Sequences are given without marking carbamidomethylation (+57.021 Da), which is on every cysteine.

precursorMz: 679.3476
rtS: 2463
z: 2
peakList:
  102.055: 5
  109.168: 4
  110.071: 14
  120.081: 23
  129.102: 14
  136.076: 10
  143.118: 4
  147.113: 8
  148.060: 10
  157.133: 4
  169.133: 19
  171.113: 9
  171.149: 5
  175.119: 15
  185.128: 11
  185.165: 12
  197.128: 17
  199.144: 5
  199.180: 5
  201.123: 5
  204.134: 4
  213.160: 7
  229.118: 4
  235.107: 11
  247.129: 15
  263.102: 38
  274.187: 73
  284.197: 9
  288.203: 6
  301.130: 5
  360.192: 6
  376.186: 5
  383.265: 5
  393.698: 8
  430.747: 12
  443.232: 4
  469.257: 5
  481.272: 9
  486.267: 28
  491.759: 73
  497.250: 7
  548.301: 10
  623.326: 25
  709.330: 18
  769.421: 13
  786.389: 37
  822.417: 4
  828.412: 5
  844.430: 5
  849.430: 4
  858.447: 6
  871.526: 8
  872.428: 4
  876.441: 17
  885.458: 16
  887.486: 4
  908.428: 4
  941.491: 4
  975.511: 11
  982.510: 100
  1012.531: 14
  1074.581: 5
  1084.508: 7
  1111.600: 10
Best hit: FDIPVYHPDVR, confident
PTMs: none | Formula: C64H92N16O17 | Calculated monoisotopic mass: 1356.6826 Da | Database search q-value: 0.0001
Peak identities: 110.07 (H immonium) | 120.08 (F immonium) | 136.08 (Y immonium) | 169.13 (int. PV-CO) | 175.12 (y1) | 197.13 (int. PV) | 201.12 (int. DI-CO) | 229.12 (int. DI) | 235.11 (a2) | 263.10 (b2) | 274.19 (y2) | 301.13 (int. YH) | 360.19 (int. PVY) | 376.19 (b3) | 393.70 (y6++) | 443.23 (y7++) | 486.27 (y4) | 491.76 (y8++) | 497.25 (int. PVYH) | 548.30 (y9++) | 623.33 (y5) | 709.33 (int. PVYHPD) | 786.39 (y6) | 844.43 (a7) | 872.43 (b7) | 885.46 (y7) | 982.51 (y8) | 1084.51 (b9)

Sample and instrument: Protease: trypsin. Acquisition details: instrument Orbitrap Exploris 480, fragmentation HCD.